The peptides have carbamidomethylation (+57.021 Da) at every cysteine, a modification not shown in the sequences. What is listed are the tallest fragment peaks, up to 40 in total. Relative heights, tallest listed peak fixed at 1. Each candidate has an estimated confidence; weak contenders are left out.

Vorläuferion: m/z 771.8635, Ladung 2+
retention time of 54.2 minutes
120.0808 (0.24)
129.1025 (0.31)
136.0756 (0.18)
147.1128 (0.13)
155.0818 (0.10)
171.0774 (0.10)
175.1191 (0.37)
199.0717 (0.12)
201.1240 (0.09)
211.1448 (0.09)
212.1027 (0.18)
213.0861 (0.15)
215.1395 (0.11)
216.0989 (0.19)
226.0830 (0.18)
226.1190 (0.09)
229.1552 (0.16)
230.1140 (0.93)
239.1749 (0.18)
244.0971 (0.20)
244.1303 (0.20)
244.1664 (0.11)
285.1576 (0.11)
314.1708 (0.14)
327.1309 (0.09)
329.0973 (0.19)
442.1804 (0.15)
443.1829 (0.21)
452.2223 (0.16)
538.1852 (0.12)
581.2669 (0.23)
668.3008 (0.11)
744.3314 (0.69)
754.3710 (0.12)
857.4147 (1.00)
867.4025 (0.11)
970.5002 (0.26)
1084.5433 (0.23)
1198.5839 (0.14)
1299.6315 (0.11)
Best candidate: ENTNNILYENYR
ID confidence: 99%
Runners-up: n/a
Mods: none; Chemical formula: C66H99N19O24; Theoretical neutral mass: 1541.7110 Da
Matched peaks:
120.0808 (0.24) (n/a)
129.1025 (0.31) (n/a)
136.0756 (0.18) (immonium Y)
147.1128 (0.13) (n/a)
155.0818 (0.10) (n/a)
171.0774 (0.10) (n/a)
175.1191 (0.37) (y1)
199.0717 (0.12) (n/a)
201.1240 (0.09) (n/a)
211.1448 (0.09) (n/a)
212.1027 (0.18) (n/a)
213.0861 (0.15) (n/a)
215.1395 (0.11) (n/a)
216.0989 (0.19) (a2)
226.0830 (0.18) (b2-H2O)
226.1190 (0.09) (n/a)
229.1552 (0.16) (n/a)
230.1140 (0.93) (n/a)
239.1749 (0.18) (n/a)
244.0971 (0.20) (n/a)
244.1303 (0.20) (n/a)
244.1664 (0.11) (n/a)
285.1576 (0.11) (n/a)
314.1708 (0.14) (n/a)
327.1309 (0.09) (b3-H2O)
329.0973 (0.19) (n/a)
442.1804 (0.15) (n/a)
443.1829 (0.21) (n/a)
452.2223 (0.16) (y3)
538.1852 (0.12) (n/a)
581.2669 (0.23) (y4)
668.3008 (0.11) (b6-H2O)
744.3314 (0.69) (y5)
754.3710 (0.12) (n/a)
857.4147 (1.00) (y6)
867.4025 (0.11) (n/a)
970.5002 (0.26) (y7)
1084.5433 (0.23) (y8)
1198.5839 (0.14) (y9)
1299.6315 (0.11) (y10)

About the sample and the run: Sample: Sporothrix sp. Enzymatic digestion was performed using trypsin. Spectra were acquired by HCD fragmentation; the instrument was Orbitrap Exploris 480.